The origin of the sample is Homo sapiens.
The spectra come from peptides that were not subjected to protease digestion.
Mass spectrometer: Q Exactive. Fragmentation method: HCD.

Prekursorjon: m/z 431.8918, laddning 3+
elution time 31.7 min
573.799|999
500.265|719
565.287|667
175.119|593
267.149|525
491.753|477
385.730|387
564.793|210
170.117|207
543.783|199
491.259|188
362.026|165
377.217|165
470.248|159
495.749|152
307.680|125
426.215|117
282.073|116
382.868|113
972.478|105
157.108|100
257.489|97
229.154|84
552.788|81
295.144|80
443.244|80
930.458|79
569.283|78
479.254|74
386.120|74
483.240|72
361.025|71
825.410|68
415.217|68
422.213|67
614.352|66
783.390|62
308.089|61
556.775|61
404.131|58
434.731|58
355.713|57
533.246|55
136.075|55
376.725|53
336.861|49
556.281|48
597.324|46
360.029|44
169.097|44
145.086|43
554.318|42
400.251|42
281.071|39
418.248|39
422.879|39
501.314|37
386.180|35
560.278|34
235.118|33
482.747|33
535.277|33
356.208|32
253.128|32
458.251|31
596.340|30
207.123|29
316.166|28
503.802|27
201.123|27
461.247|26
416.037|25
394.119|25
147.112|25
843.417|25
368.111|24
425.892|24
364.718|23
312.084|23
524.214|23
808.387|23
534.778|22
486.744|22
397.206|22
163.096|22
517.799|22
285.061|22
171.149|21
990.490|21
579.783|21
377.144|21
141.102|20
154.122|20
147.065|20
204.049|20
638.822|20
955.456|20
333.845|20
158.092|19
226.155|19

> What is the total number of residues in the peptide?
The peptide is 9 residues long.

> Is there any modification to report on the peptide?
No, nothing to report.

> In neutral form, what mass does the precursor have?
1292.654 Da, from (m/z − 1.00728) × 3.

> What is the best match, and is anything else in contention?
{"FFNDRPWRR": 0.99}

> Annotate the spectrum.
y1-H2O+ (157.108), y1-NH3+ (158.092), y1+ (175.119), a2+ (267.149), b2+ (295.144), y4++ (307.680), y7+++ (333.845), internal FND (377.144), y5-NH3++ (377.217), y8+++ (382.868), y5++ (385.730), internal NDR (386.180), p-H2O+++ (425.892), p-NH3+++ (426.215), y6-NH3++ (434.731), y6++ (443.244), y7-H2O++ (491.259), y7-NH3++ (491.753), y7++ (500.265), b4+ (524.214), internal FNDR (533.246), b8++ (560.278), y8-H2O++ (564.793), y8-NH3++ (565.287), y8++ (573.799), y4-H2O+ (596.340), y4-NH3+ (597.324), y4+ (614.352)